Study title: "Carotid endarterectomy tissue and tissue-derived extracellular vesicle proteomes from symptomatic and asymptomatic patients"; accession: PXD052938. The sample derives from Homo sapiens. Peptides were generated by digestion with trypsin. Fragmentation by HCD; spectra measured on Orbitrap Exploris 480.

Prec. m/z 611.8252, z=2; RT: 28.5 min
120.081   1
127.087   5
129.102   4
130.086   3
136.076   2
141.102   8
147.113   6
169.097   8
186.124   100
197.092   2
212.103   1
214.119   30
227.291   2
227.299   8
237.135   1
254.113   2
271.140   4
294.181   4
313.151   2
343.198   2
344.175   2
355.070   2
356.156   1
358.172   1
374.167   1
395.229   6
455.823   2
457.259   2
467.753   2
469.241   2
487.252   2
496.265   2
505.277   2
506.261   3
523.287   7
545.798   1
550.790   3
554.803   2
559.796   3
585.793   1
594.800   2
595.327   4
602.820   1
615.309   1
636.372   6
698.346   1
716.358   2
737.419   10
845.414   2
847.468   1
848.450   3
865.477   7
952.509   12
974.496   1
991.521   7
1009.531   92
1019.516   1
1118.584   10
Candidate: NVGSQTLQTFK
Chance of being right: 99%
Runners-up: none
Modifications: none
Elemental formula: C53H87N15O18
Bonds covered: 10 of 10
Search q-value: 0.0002
From protein: Integrin alpha-IIb (ITGA2B, P08514)
Fragment assignments:
m/z 120.081: immonium F
m/z 129.102: y1-H2O
m/z 130.086: y1-NH3
m/z 147.113: y1
m/z 186.124: a2
m/z 197.092: b2-NH3
m/z 214.119: b2
m/z 254.113: b3-NH3
m/z 271.140: b3
m/z 294.181: y2
m/z 343.198: QTL internal
m/z 358.172: b4
m/z 374.167: GSQT internal
m/z 395.229: y3
m/z 467.753: y8-H2O^2+
m/z 496.265: y9-H2O^2+
m/z 505.277: y4-H2O
m/z 506.261: y4-NH3
m/z 523.287: y4
m/z 545.798: y10-H2O^2+
m/z 554.803: y10^2+
m/z 602.820: p-H2O^2+
m/z 636.372: y5
m/z 737.419: y6
m/z 847.468: y7-H2O
m/z 848.450: y7-NH3
m/z 865.477: y7
m/z 952.509: y8
m/z 991.521: y9-H2O
m/z 1009.531: y9